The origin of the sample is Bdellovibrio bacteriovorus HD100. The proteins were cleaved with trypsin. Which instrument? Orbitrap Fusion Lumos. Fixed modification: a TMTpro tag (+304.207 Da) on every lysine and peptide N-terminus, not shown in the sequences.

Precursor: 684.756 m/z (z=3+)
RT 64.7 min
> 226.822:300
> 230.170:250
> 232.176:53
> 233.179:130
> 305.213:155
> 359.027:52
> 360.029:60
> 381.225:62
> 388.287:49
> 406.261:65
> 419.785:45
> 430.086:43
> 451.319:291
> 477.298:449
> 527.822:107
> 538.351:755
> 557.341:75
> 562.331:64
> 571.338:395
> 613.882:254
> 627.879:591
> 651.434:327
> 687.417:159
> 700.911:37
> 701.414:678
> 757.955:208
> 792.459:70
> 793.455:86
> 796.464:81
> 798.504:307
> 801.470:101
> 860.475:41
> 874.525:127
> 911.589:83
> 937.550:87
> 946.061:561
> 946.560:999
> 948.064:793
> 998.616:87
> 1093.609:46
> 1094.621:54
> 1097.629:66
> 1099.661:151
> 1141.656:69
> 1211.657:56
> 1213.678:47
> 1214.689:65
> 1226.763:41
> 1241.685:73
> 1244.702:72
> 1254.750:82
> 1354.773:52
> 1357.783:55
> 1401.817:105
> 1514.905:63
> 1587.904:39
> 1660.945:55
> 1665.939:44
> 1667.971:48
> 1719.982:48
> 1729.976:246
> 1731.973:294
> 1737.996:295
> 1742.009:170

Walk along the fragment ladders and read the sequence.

A neutral mass of 2051.246 Da follows from the precursor at m/z 684.756 with charge 3+.

y series, C-terminal end first, starting from the mass of water plus a proton (19.018):
y1 451.319: +432.301 = K(+304.21)
y2 538.351: +87.032 = S
y3 651.434: +113.083 = L/I
y4 798.504: +147.070 = F
y5 911.589: +113.085 = L/I
y6 998.616: +87.027 = S
y7 1099.661: +101.045 = T
y8 1214.689: +115.028 = D
Last y -> MH+ (whole peptide): 837.56 = a gap consistent with K(+304.21) + T, after taking off the terminal +304.21

The b-ion series, read from the N-terminus, with a start of 1.007 (one proton):
b1 406.261: +405.254 = T with the terminal +304.21
b ion 1254.750: +848.489 = an unread stretch
b ion 1401.817: +147.067 = F
b ion 1514.905: +113.088 = L/I
MH+ - H2O - last b ion: 519.34 = a gap consistent with K(+304.21) + S

Across the two ladders, b 406.261 to the complement of y 1214.689: 432.31 = K(+304.21)

So the match is TKDTSLFISK, and its mass works out to 2051.245 Da. Note that the steps do not separate L from I.

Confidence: high
Fragment ions: cleaved tag 305.213, b1 406.261, b2++ 419.785, y1 451.319, b3++ 477.298, b4++ 527.822, y2 538.351, b5-H2O++ 562.331, b5++ 571.338, b6++ 627.879, y3 651.434, b7++ 701.414, b8++ 757.955, b9-H2O++ 792.459, y4 798.504, b9++ 801.470, y5 911.589, y6 998.616, y7 1099.661, y8 1214.689, a6 1226.763, b6 1254.750, b7 1401.817, b8 1514.905